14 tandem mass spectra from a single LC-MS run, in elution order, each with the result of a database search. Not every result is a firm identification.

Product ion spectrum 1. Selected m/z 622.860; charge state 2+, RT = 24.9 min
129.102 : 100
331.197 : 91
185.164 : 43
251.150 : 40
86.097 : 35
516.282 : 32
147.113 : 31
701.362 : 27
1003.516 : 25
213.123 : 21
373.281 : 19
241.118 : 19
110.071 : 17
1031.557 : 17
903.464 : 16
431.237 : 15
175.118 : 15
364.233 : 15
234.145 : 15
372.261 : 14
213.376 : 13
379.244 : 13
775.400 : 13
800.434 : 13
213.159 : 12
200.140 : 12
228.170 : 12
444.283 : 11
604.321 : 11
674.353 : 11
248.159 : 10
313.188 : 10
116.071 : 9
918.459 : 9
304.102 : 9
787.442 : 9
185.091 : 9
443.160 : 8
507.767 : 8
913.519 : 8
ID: IVKQEMAIPSK picked at isotope +1
Estimated probability: 0.99
Share of listed intensity explained: 58% | Protein match: 7,8-dihydroneopterin aldolase (SAMN05192540_1160, A0A1H4L1A1)
Explained peaks: Imm-L/I at 86.097, y1-H2O at 129.102, y1 at 147.113, internal PS at 185.091, a2 at 185.164, b2 at 213.159, internal VK at 228.170, y2 at 234.145, y3-H2O at 313.188, y3 at 331.197, y4 at 444.283, y9-NH3++ at 507.767, y9++ at 516.282, y7 at 775.400, b7 at 800.434, y8 at 903.464, b8 at 913.519, y9 at 1031.557

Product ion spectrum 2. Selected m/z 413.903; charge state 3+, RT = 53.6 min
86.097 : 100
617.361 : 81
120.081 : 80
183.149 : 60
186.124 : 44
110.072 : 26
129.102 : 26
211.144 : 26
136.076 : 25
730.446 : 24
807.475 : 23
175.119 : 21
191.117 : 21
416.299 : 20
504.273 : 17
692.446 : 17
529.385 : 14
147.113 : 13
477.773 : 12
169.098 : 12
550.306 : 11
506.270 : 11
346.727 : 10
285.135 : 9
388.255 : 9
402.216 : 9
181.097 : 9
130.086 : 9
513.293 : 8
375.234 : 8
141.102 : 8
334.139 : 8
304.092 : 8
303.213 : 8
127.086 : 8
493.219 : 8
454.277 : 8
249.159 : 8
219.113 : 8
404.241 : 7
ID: NVAFDYLLKR picked at isotope +1
Estimated probability: 0.99
Share of listed intensity explained: 51%
Explained peaks: Imm-L/I at 86.097, Imm-F at 120.081, Imm-Y at 136.076, y1 at 175.119, a2 at 186.124, internal AF-CO at 191.117, internal AF at 219.113, y2 at 303.213, internal AFD at 334.139, y5++ at 346.727, y6++ at 404.241, y3 at 416.299, y7++ at 477.773, y8++ at 513.293, y4 at 529.385, y5 at 692.446, y6 at 807.475

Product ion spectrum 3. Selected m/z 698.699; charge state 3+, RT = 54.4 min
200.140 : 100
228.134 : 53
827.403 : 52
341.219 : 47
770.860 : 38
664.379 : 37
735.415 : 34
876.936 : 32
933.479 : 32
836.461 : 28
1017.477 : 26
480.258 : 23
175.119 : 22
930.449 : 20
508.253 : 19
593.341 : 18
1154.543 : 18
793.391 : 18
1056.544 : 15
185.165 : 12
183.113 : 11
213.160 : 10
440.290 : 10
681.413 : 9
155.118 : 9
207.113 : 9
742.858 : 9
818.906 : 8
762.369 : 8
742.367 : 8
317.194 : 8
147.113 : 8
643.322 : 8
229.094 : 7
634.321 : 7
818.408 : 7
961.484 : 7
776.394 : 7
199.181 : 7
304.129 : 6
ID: NILVIGSELHSHGLDMTTR picked at isotope +1
Estimated probability: 0.99
Share of listed intensity explained: 66% | Protein match: Beta-ketoacyl-[acyl-carrier-protein] synthase III (fabH, A0A223V873)
Explained peaks: y1 at 175.119, internal LV-CO at 185.165, a2 at 200.140, internal LV at 213.160, b2 at 228.134, b3 at 341.219, b4 at 440.290, y4 at 508.253, y11++ at 634.321, y14++ at 770.860, y7 at 793.391, y15-H2O++ at 818.408, y15-NH3++ at 818.906, y15++ at 827.403, y16++ at 876.936, y8 at 930.449, y17++ at 933.479, y9 at 1017.477, y10 at 1154.543

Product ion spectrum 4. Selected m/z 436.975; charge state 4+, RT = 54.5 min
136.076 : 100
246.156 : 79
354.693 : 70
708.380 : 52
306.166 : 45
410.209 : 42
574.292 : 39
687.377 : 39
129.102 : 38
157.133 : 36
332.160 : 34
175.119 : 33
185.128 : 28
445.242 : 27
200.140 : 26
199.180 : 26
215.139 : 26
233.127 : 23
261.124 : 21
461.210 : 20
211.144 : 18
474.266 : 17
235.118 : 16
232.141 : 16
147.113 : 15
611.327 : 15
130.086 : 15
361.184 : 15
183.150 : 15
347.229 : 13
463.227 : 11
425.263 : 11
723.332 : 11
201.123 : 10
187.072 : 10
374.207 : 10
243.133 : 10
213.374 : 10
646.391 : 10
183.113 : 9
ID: LPYAYDALEPHIDAR picked at isotope +1
Estimated probability: 0.99
Share of listed intensity explained: 72%
Explained peaks: Imm-Y at 136.076, internal AL-CO at 157.133, y1 at 175.119, a2 at 183.150, internal AL at 185.128, internal DA at 187.072, b2 at 211.144, internal LE-CO at 215.139, internal PY-CO at 233.127, internal PH at 235.118, internal LE at 243.133, y2 at 246.156, internal PY at 261.124, y5++ at 306.166, internal PYA at 332.160, y6++ at 354.693, y3 at 361.184, b3 at 374.207, y7-H2O++ at 410.209, b4 at 445.242, internal PHID at 463.227, y4 at 474.266, y5 at 611.327, y6 at 708.380, b6 at 723.332

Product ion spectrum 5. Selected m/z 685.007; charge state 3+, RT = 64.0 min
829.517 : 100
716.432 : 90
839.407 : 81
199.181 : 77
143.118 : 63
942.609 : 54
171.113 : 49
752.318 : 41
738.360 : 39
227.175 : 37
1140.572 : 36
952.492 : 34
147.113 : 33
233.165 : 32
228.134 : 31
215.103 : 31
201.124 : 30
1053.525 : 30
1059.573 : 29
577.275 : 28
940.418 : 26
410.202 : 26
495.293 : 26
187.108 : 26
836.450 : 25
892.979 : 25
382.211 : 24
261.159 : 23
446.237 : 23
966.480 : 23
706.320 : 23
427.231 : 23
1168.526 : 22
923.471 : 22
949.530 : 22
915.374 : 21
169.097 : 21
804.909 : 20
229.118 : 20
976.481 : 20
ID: VDLDAAGIKDLSFEMGNQK picked at isotope +2
Estimated probability: 0.99
Share of listed intensity explained: 18%
Explained peaks: y1 at 147.113, a2 at 187.108, b2 at 215.103, y4 at 446.237, y5 at 577.275, y6 at 706.320, y15++ at 804.909, y8 at 940.418, y18++ at 976.481, y10 at 1168.526

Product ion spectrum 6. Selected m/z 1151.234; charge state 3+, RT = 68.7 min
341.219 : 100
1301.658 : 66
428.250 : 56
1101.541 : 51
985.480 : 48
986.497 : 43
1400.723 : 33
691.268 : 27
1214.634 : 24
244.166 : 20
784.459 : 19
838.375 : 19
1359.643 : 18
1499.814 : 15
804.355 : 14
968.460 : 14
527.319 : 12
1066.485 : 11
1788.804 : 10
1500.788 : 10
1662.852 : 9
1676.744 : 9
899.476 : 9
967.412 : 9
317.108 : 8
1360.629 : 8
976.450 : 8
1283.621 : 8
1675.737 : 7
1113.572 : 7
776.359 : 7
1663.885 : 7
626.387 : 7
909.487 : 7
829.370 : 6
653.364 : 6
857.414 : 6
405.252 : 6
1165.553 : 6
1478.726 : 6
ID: KLYFTSNMPGGYGGSDIYVVSLDSDGTVVSPPK picked at isotope +1
Estimated probability: 0.99
Share of listed intensity explained: 77%
Explained peaks: y2 at 244.166, internal GGSD at 317.108, y3 at 341.219, b3 at 405.252, y4 at 428.250, y5 at 527.319, y6 at 626.387, b5 at 653.364, y8 at 784.459, b16-H2O++ at 829.370, b16++ at 838.375, y9 at 899.476, b8-NH3 at 968.460, b18++ at 976.450, b8 at 985.480, y11 at 1101.541, y12 at 1214.634, y13 at 1301.658, b12 at 1359.643, y14 at 1400.723, y15 at 1499.814, y16 at 1662.852, b16 at 1675.737, b16 13C at 1676.744, b17 at 1788.804

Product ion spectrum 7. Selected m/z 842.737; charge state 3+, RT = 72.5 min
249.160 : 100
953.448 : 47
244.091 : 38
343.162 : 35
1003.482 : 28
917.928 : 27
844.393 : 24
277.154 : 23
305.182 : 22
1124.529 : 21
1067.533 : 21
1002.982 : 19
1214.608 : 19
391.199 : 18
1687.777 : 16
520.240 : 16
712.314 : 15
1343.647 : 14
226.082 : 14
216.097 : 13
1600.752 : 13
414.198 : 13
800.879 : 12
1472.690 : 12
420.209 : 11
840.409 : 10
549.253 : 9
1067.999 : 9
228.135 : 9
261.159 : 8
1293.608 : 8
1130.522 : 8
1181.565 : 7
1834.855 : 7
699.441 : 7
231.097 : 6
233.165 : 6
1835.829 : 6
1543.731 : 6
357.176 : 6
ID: YINEVAFSGAEEFLNKYEDSAK picked at isotope +2
Estimated probability: 0.99
Share of listed intensity explained: 93%
Explained peaks: internal SGA at 216.097, internal NE-H2O at 226.082, internal IN at 228.135, internal FL-CO at 233.165, internal NE at 244.091, a2 at 249.160, internal FL at 261.159, b2 at 277.154, y3 at 305.182, internal NEV at 343.162, internal INE at 357.176, b3 at 391.199, internal NEVA at 414.198, y4 at 420.209, b4 at 520.240, y5 at 549.253, y6 at 712.314, y14++ at 800.879, y7 at 840.409, y15++ at 844.393, y16++ at 917.928, y17++ at 953.448, y18++ at 1002.982, y18++ 13C at 1003.482, y9 at 1067.533, y20++ at 1124.529, y10 at 1214.608, y11 at 1343.647, y12 at 1472.690, y13 at 1543.731, y14 at 1600.752, y15 at 1687.777, y16 at 1834.855

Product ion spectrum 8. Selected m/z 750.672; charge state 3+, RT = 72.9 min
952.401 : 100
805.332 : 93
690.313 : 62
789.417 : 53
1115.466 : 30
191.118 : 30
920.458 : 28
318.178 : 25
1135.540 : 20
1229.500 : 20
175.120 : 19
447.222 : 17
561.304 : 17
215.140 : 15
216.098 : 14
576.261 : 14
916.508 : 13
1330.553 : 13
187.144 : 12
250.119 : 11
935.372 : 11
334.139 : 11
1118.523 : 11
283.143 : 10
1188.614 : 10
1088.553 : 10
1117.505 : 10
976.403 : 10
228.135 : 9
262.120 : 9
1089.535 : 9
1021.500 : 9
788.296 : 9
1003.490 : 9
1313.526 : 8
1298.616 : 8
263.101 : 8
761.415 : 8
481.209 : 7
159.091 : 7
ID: KFDAVEVMTNYFDNEEE[Methyl]R
Estimated probability: 0.85
Share of listed intensity explained: 78%
Explained peaks: y1 at 175.120, internal TN at 216.098, internal FD at 263.101, y2 at 318.178, internal FDA at 334.139, y3 at 447.222, b5 at 561.304, y4 at 576.261, y5 at 690.313, a7 at 761.415, y6-NH3 at 788.296, b7 at 789.417, y6 at 805.332, b8 at 920.458, y7-NH3 at 935.372, y7 at 952.401, b9-H2O at 1003.490, b9 at 1021.500, y8 at 1115.466, b10-NH3 at 1118.523, b10 at 1135.540, y9 at 1229.500, b11 at 1298.616, y10-NH3 at 1313.526, y10 at 1330.553

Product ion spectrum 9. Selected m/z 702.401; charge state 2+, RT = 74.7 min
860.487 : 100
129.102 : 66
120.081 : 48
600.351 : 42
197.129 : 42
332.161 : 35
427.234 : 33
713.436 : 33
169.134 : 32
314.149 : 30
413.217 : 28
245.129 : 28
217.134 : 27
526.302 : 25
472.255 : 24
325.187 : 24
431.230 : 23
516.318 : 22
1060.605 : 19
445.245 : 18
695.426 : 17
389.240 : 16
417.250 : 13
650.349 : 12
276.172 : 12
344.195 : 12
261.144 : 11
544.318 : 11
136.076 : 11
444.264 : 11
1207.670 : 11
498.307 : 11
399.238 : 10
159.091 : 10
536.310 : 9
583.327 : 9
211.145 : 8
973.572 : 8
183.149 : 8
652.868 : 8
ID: VPFSIPINFKLQ[Deamidated]
Estimated probability: 0.98
Share of listed intensity explained: 79%
Explained peaks: Imm-F at 120.081, a2 at 169.134, internal IP-CO at 183.149, b2 at 197.129, internal IP at 211.145, internal PF-CO at 217.134, internal PF at 245.129, y2 at 261.144, internal FK at 276.172, internal PFS-H2O at 314.149, internal PIN at 325.187, internal PFS at 332.161, b3 at 344.195, y3 at 389.240, b4-H2O at 413.217, b4 at 431.230, internal PFSI at 445.245, internal PINF at 472.255, a5 at 516.318, b5-H2O at 526.302, y4 at 536.310, b5 at 544.318, internal PINFK at 600.351, y5 at 650.349, y11++ at 652.868, internal PINFKL at 713.436, y7 at 860.487, y8 at 973.572, y9 at 1060.605, y10 at 1207.670

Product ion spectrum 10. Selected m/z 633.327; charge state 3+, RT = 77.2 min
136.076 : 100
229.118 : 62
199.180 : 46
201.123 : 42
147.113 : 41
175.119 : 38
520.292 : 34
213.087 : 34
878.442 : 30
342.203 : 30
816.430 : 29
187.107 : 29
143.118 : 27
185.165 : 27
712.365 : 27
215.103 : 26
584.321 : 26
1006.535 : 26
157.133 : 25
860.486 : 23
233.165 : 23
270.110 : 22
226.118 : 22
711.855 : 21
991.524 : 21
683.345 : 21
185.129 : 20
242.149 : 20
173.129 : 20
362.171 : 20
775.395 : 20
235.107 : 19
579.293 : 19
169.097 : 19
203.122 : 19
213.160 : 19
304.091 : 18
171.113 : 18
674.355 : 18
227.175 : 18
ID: VDFLGPDFFNLPEMKK picked at isotope +1
Estimated probability: 0.80
Explained peaks: y1 at 147.113, a2 at 187.107, b2 at 215.103, b3 at 362.171, y11++ at 683.345, y12++ at 711.855, y8 at 1006.535

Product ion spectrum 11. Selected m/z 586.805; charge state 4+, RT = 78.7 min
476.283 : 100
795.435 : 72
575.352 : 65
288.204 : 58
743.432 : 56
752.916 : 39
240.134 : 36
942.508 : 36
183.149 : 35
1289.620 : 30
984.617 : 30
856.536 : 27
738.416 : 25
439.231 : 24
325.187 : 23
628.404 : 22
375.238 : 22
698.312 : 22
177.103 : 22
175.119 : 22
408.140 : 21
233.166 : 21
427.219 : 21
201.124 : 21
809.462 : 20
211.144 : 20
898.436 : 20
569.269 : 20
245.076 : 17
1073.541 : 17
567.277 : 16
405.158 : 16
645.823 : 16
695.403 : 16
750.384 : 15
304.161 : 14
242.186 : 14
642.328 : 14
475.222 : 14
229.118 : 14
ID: MNGFEFLDEYIKLPEELKK picked at isotope +1
Estimated probability: 0.75
Runners-up: MN[Deamidated]GFEFLDEYIKLPEELKK (confidence 0.15)
Explained peaks for the first candidate: y11++ at 695.403, y6 at 743.432, y12++ at 752.916, y13++ at 809.462, y8 at 984.617

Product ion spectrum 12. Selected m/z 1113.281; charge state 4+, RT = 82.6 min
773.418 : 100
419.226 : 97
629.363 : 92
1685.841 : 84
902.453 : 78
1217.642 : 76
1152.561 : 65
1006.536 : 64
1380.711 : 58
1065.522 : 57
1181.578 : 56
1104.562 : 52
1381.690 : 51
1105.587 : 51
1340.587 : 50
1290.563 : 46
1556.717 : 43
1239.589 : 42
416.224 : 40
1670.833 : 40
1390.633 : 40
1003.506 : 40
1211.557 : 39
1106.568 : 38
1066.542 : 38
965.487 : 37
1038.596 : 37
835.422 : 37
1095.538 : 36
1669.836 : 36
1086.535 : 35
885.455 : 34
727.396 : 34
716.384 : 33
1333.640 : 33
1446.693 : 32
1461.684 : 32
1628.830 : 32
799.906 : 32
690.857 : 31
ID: KLNEEIFETLYFAAVTASMEMSKEEGPYSSYEGSPISQGK picked at isotope +2
Estimated probability: 0.90
Share of listed intensity explained: 59%
Explained peaks: y4 at 419.226, y6 at 629.363, b11++ at 690.857, y7 at 716.384, b6 at 727.396, y8 at 773.418, b13++ at 799.906, b14++ at 835.422, y9 at 902.453, b8 at 1003.506, y10 at 1065.522, b9-H2O at 1086.535, b9 at 1104.562, y11 at 1152.561, b10 at 1217.642, y12 at 1239.589, y25++ at 1340.587, b11 at 1380.711, b25++ at 1446.693, y15 at 1556.717, b14 at 1669.836, b14 13C at 1670.833

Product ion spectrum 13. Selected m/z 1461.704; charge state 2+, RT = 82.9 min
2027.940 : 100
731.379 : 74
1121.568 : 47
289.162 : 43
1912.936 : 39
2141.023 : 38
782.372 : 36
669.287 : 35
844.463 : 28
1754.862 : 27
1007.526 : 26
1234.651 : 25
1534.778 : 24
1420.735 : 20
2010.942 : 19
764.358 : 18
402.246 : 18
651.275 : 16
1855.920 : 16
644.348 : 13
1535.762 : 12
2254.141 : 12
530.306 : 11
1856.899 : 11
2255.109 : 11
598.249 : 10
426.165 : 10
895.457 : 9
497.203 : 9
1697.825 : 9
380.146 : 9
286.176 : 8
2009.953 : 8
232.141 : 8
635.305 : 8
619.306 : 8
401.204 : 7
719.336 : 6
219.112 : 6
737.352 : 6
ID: AFYDTALIN[Deamidated]GTGYNWLNYISNQIGGR
Estimated probability: 0.90
Share of listed intensity explained: 93%
Explained peaks: b2 at 219.112, y2 at 232.141, internal TAL at 286.176, y3 at 289.162, internal YDT at 380.146, internal DTAL at 401.204, y4 at 402.246, internal FYD at 426.165, b4 at 497.203, y5 at 530.306, b5 at 598.249, y6 at 644.348, b6-H2O at 651.275, b6 at 669.287, y7 at 731.379, b7-H2O at 764.358, b7 at 782.372, y8 at 844.463, b8 at 895.457, y9 at 1007.526, y10 at 1121.568, y11 at 1234.651, y12 at 1420.735, y13 at 1534.778, y14 at 1697.825, y15 at 1754.862, y16 at 1855.920, y17 at 1912.936, y18-H2O at 2009.953, y18-NH3 at 2010.942, y18 at 2027.940, y19 at 2141.023, y20 at 2254.141

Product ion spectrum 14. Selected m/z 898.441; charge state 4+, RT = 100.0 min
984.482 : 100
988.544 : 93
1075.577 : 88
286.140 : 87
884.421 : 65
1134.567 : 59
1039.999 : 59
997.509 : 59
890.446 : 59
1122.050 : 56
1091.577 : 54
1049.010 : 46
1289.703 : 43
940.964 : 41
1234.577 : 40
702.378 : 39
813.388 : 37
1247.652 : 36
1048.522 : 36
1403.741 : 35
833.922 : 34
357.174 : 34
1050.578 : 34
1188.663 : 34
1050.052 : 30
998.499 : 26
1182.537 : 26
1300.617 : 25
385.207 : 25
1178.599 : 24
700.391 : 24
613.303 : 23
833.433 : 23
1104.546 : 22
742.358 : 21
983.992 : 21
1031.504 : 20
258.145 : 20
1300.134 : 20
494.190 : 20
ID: GDIVDSQYIN[Deamidated]KLFQSTNFDGVIHLAAESHVDR picked at isotope +1
Estimated probability: 0.60
Runners-up: GDIVDSQYINKLFQSTNFDGVIHLAAESHVDR picked at isotope +2 (confidence 0.15); GDIVDSQ[Deamidated]YINKLFQSTNFDGVIHLAAESHVDR picked at isotope +1 (confidence 0.15)
Explained peaks for the first candidate: a3 at 258.145, b3 at 286.140, b4 at 385.207, internal DSQY at 494.190, y5 at 613.303, y13++ at 702.378, y6 at 742.358, y7 at 813.388, y15++ at 833.433, y8 at 884.421, y16++ at 890.446, y17++ at 940.964, y18++ at 984.482, y9 at 997.509, y19-NH3++ at 1039.999, y19++ at 1048.522, y20++ at 1122.050, y10 at 1134.567, y21++ at 1178.599, b11 at 1234.577, y11 at 1247.652, y23++ at 1300.134, y13 at 1403.741

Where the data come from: Sample origin: Maribacter sp. MAR_2009_72. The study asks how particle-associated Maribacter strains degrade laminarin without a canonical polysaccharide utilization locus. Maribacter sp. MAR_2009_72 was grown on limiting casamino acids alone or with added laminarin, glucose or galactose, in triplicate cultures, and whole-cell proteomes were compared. Sample details: strain: MAR_2009_72 (DSM 29384); material: cells; medium: HaHa_100V with 0.3 g/L casamino acids; treatment: galactose; dose: 2 g/L; time: harvest at OD600 0.25. The digesting enzyme was trypsin. For these measurements the instrument was Q Exactive HF and fragmentation was done by HCD.